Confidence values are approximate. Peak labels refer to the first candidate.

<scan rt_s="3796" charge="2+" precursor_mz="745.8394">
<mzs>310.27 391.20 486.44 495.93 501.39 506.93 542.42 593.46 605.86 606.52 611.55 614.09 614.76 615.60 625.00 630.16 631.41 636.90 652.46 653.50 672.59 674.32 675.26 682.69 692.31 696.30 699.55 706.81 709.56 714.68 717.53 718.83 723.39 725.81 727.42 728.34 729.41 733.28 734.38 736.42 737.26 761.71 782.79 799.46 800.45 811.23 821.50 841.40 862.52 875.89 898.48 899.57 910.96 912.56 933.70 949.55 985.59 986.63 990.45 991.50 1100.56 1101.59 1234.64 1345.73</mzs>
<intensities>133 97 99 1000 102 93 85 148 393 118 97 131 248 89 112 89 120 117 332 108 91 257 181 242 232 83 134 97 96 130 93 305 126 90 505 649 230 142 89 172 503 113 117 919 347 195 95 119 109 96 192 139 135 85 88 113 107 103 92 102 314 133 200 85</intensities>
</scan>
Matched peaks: y(2) +YK (310.27) | y(5) +NDL (652.46) | y(6) +F (799.46) | y(7) +V (898.48) | y(8) +S (985.59) | y(9) +D (1100.56) | b(3) +DFQ (391.20) | b(6) +DSV (692.31) | y(10)-H2O++ (605.86) | b(6)-H2O (674.32) | prec-H2O++ (737.26) | y(5) 13C (653.50) | y(6) 13C (800.45) | y(7) 13C (899.57) | y(9) 13C (1101.59)
Peptide candidates:
- DFQDSVFNDLYK | firm
Mods: none
Chemical formula: C68H95N15O23
Monoisotopic mass: 1489.6725 Da
Mass error: -5.5 ppm
Matched intensity: 35%
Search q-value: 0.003
Protein: Protein ECT2 (ECT2, Q9H8V3)
Location: 132-143
Protein's organism: Homo sapiens
Neutral mass: 1489.664 Da
Specificity: one end was not made by the enzyme

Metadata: Source species: Homo sapiens. The digestion used trypsin. Instrument: LTQ Orbitrap Velos, CID. The fragment scans are low resolution (about ±0.5 m/z).